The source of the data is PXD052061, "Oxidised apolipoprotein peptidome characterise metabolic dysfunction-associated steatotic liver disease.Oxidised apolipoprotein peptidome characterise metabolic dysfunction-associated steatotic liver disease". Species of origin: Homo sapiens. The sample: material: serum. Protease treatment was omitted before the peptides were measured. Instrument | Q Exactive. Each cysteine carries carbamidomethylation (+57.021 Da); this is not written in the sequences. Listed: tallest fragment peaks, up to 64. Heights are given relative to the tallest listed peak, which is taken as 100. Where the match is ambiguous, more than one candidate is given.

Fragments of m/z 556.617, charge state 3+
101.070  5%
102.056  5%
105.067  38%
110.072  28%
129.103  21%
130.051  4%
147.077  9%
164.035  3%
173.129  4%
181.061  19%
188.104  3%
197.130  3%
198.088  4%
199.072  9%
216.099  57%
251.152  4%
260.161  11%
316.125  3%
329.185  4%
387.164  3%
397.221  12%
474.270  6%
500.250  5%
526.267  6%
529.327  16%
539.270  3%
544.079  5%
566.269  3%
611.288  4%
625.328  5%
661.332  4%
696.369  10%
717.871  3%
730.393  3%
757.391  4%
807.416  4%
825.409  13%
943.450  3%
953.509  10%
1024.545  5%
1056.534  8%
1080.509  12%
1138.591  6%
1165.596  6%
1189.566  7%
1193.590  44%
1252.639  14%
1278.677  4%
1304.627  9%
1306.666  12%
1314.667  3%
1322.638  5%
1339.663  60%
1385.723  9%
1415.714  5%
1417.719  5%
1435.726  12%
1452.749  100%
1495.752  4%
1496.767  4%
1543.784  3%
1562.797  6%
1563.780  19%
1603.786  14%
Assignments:
ion	m/z
y(13)	1452.749
y(12)	1339.663
b(2)	216.099
immonium H	110.072
y(14)-NH3	1563.780
y(11)	1252.639
y(7)	825.409
y(3)	397.221
y(13)-NH3	1435.726
y(2)	260.161
y(6)	696.369
y(8)	953.509
y(1)	147.077
b(2)-NH3	199.072
y(4)	526.267
y(14)-H2O	1562.797
y(10)	1138.591
immonium E	102.056
y(9)	1024.545
immonium Q	101.070
y(12)-NH3	1322.638
y(5)	625.328
y(1)-NH3	130.051
int. HL	251.152
b(3)	329.185
b(2)-H2O	198.088
y(12)-H2O²⁺	661.332
y(13)-H2O²⁺	717.871
int. SNNA	387.164
int. SNN	316.125
a(2)	188.104
Match: SQLSNNAKEAVEHLQ
Match confidence: 99%
Alternative assignments: none
Monoisotopic mass: 1666.8275 Da | Backbone bonds with an ion: 13 of 14 | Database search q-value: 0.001 | Species: Homo sapiens